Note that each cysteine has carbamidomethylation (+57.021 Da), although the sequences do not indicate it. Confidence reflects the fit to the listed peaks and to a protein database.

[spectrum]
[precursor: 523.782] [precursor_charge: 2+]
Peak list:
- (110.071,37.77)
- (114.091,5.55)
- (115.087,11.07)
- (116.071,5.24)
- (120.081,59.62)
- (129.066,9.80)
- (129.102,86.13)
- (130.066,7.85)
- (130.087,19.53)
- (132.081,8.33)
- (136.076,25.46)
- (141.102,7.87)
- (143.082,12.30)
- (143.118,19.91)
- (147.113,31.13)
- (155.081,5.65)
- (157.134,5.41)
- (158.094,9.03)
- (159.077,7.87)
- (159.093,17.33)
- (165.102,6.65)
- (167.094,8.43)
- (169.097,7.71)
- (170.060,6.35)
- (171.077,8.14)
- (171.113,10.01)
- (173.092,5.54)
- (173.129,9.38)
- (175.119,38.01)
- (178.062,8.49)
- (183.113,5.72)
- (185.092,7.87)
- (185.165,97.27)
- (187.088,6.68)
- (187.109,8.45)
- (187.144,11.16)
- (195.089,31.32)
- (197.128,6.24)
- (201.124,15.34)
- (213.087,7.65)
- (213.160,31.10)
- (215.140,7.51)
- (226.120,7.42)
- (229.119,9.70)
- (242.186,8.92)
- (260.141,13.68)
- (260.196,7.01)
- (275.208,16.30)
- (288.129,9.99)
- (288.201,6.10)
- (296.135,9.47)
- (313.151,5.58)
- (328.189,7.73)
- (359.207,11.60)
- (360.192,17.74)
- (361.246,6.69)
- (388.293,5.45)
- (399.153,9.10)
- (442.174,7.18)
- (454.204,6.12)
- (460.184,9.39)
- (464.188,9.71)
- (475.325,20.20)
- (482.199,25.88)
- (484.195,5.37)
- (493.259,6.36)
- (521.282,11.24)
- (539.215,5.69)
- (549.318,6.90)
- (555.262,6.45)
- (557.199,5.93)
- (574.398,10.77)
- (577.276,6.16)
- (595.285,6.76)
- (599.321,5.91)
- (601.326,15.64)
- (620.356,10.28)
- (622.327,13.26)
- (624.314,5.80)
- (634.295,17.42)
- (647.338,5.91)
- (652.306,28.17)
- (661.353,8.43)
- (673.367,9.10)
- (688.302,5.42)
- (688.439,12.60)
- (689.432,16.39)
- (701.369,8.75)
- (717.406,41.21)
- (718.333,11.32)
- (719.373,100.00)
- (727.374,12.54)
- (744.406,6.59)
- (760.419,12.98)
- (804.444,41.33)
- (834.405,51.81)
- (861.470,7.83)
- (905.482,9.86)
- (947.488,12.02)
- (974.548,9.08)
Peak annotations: [(129.102, "y1-H2O"), (130.087, "y1-NH3"), (147.113, "y1"), (185.165, "a2"), (213.160, "b2"), (242.186, "y2-H2O"), (260.196, "y2"), (328.189, "b3"), (360.192, "y6(2+)"), (361.246, "y3"), (460.184, "PTCT internal"), (521.282, "y4"), (622.327, "y5"), (701.369, "y6-H2O"), (719.373, "y6"), (834.405, "y7"), (947.488, "y8")]
Suggested sequence: VLDPTCTIK
Posterior probability: 0.99
PTMs: only the fixed ones
Formula: C45H79N11O15S
Share of listed intensity explained: 34%
Bond coverage: 8 of 8
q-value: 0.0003
Order not shown by the fragments: none

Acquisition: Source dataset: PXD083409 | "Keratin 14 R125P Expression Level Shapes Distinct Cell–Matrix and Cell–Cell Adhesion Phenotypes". The sample material stems from Homo sapiens. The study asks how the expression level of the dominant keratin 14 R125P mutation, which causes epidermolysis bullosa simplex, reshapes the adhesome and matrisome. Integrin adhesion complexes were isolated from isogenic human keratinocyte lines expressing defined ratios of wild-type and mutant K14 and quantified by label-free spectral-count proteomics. The protein sample was treated with trypsin for digestion. Which instrument? Q Exactive HF.